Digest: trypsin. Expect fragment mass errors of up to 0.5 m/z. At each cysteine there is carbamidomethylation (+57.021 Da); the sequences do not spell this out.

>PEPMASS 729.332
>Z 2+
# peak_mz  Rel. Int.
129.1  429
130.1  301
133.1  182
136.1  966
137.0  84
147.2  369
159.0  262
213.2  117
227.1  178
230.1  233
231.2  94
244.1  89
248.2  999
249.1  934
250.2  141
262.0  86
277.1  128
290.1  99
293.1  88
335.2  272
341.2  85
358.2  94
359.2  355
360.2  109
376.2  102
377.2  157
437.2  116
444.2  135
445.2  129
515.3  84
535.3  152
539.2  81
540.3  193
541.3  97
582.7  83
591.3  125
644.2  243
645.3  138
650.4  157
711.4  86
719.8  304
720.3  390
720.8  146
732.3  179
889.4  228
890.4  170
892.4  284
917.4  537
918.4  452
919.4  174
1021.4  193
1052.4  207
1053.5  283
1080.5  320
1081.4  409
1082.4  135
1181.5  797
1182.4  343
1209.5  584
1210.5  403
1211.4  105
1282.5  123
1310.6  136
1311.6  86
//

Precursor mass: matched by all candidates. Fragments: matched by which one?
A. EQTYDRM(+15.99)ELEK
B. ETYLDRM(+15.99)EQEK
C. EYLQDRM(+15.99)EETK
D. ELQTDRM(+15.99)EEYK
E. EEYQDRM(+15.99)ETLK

Best fit: C
How many b and y ions match? 6 for A, 5 for B, 9 for C, 4 for D and 2 for E.

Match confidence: 0.98
Peaks accounted for: y1 +K at 147.2; y2 +T at 248.2; y3 +E at 377.2; y8 at 1052.4; b2 +EY at 293.1; b8 at 1081.4; y1-H2O at 129.1; y2-H2O at 230.1; y3-H2O at 359.2; y10-H2O at 1310.6; a8 at 1053.5; prec-H2O^2 at 720.3; imm Y at 136.1; b8 13C at 1082.4